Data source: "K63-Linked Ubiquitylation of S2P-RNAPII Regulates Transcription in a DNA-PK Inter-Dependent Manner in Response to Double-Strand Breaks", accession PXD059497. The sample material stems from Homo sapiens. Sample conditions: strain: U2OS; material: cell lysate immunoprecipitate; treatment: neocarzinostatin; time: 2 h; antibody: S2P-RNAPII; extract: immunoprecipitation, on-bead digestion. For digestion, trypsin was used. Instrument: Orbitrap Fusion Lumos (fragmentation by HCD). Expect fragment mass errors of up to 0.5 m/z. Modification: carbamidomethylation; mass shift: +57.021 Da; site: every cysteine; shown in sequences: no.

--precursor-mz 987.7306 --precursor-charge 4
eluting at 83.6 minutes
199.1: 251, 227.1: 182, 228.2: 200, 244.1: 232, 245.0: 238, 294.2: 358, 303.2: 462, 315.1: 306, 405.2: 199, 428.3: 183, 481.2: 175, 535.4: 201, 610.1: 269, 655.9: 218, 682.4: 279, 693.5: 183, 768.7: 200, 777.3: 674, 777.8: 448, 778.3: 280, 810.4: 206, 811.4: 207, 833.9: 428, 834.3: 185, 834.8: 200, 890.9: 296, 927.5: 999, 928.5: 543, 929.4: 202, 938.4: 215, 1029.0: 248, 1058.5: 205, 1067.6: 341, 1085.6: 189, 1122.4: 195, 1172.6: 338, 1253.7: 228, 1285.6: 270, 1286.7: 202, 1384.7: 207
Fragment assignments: 294.2 = y2 +FK, 535.4 = y4 +LQ, 682.4 = y5 +F, 810.4 = y6 +K, 1067.6 = y8 +EQ, 1253.7 = y9 +W, 1384.7 = y10 +M, 655.9 = b11 2+, 777.3 = b13 2+ +QD, 833.9 = b14 2+ +I
Peptide: KKADLHDEEDEQDILLAQDLEDMWEQKFLQFK
Assignment confidence: probable
Mods: none; Molecular formula: C175H267N43O59S; Theoretical neutral mass: 3946.8935 Da; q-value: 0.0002; Source protein: Large ribosomal subunit protein mL46 (MRPL46, Q9H2W6); Protein positions: 101-132; Measured neutral mass: 3946.893 Da; Stretches of unproven order: K1-E11, Q12-D13, L15-D22, E25-Q26, L29-Q30, F31-K32